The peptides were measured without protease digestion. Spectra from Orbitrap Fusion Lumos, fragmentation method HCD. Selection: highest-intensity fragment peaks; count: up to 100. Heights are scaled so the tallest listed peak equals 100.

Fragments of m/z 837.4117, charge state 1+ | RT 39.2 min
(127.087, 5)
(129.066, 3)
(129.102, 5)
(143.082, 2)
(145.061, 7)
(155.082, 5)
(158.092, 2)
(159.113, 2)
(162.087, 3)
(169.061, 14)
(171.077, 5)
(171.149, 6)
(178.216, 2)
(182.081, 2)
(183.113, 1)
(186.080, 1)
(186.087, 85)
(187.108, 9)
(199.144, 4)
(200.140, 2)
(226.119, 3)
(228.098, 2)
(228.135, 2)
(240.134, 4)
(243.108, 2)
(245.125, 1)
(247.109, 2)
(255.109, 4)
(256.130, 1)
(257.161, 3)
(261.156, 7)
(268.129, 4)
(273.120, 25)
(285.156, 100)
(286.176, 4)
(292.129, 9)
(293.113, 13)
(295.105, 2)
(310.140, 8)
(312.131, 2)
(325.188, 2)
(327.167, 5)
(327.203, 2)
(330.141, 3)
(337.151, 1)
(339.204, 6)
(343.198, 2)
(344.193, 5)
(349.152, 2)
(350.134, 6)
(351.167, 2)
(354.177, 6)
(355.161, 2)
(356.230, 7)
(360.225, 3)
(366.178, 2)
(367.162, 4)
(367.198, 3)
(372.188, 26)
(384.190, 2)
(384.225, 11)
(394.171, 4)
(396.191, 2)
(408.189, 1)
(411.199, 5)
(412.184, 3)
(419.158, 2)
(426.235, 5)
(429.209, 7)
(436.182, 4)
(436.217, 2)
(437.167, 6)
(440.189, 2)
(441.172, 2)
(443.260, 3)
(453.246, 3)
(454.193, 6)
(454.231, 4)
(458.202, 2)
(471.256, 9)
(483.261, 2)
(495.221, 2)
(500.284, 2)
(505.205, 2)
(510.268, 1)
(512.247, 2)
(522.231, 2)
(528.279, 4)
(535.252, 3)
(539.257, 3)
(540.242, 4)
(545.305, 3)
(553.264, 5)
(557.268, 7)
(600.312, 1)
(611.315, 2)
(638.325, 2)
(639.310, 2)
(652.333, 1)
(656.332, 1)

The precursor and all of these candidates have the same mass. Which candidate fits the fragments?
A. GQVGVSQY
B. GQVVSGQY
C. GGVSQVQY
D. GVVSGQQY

The answer is B, GQVVSGQY.

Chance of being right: 0.99
Assignments:
182.081,y1
310.140,y2
367.162,y3
454.193,y4
553.264,y5
652.333,y6
186.087,b2
285.156,b3
384.225,b4
471.256,b5
528.279,b6
656.332,b7
292.129,y2-H2O
349.152,y3-H2O
436.182,y4-H2O
437.167,y4-NH3
535.252,y5-H2O
367.198,b4-NH3
453.246,b5-H2O
454.231,b5-NH3
510.268,b6-H2O
638.325,b7-H2O
639.310,b7-NH3
158.092,a2
257.161,a3
356.230,a4
443.260,a5
500.284,a6
145.061,int. SG
159.113,int. VS-CO
171.149,int. VV-CO
187.108,int. VS
199.144,int. VV
200.140,int. QV-CO
228.135,int. QV
255.109,int. SGQ-H2O
273.120,int. SGQ
286.176,int. VVS
327.203,int. QVV
343.198,int. VVSG
372.188,int. VSGQ